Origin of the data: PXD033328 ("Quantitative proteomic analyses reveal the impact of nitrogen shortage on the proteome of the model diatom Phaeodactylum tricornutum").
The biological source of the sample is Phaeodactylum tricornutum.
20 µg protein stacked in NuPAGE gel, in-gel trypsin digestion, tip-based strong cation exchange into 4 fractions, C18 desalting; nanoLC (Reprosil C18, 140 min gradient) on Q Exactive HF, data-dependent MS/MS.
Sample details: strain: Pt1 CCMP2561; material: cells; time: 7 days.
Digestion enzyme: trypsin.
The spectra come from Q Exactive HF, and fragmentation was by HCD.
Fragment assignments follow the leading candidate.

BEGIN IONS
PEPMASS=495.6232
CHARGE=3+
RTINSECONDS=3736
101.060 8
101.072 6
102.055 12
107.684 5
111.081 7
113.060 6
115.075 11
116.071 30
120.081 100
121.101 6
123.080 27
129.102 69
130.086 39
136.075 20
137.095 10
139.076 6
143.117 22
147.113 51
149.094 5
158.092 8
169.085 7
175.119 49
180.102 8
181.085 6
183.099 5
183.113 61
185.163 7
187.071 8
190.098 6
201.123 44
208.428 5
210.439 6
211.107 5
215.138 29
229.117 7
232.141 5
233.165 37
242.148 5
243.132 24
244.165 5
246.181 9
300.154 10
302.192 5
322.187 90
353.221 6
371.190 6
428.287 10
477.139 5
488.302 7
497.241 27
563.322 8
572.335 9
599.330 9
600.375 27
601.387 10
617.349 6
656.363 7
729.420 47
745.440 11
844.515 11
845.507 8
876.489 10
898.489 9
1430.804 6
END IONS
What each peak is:
y(1) +K	147.11
y(2) +V	246.18
y(4) +EL	488.30
y(5) +E	617.35
y(6) +K	745.44
y(7) +V	844.52
y(10)(2+) +EGI	572.34
b(2) +EV	229.12
y(1)-H2O	129.10
y(1)-NH3	130.09
y(5)-H2O	599.33
y(10)-H2O(2+)	563.32
b(2)-H2O	211.11
a(1)	102.06
a(2)	201.12
int IEG	300.15
Proposed sequence: EVIEGIVKEELVK, 99%
Modified residues: none | Elemental formula: C67H117N15O22 | Calculated mass: 1483.8498 Da | Precursor mass error: -1.3 ppm | Explained intensity: 27% | Cleavages seen: 8 of 12 | Neutral mass: 1483.848 Da | Residues whose order the peaks leave open: E1-V2, E4-I6, E10-L11